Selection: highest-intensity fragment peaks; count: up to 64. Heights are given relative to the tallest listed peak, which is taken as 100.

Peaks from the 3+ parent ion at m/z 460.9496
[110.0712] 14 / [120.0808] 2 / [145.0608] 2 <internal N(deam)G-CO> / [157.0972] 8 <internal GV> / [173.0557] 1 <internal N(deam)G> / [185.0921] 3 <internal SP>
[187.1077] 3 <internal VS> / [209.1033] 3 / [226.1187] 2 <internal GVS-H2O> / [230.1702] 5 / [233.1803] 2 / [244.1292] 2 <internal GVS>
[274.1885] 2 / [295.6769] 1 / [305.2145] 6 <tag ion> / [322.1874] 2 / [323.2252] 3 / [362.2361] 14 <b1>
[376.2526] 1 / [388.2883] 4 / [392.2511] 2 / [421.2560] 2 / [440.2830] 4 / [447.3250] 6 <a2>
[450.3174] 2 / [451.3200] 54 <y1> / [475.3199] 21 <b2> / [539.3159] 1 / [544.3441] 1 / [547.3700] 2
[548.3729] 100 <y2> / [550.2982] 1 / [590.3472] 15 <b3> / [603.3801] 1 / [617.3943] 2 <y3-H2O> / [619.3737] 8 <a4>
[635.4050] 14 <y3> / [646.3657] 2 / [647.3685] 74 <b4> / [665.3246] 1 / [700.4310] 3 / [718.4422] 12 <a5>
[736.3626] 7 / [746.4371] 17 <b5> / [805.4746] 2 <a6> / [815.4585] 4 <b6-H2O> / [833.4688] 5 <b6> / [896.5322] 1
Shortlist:
1. (tmtpro)-GIN(deam)GVSPK(tmtpro)	very strong
Modifications: a TMTpro tag on the N-terminus, deamidation on N3 and a TMTpro tag on K8
Calculated monoisotopic mass: 1379.8270 Da
Mass error: +0.0 ppm
Intensity explained: 84%
Bonds covered: 7 of 7

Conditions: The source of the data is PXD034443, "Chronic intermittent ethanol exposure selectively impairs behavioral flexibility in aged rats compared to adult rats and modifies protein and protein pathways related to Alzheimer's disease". The sample originates from Rattus norvegicus. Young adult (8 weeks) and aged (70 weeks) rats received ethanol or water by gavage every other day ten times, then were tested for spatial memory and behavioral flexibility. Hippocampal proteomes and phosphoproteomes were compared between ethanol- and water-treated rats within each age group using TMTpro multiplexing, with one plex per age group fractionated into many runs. Recorded for this sample: material: hippocampus; time: young adult (8 weeks old at start); tmt mix: ethanol gavage and water gavage rats; fraction: 3. Proteins were digested with trypsin. The mass spectrometer was Q Exactive HF.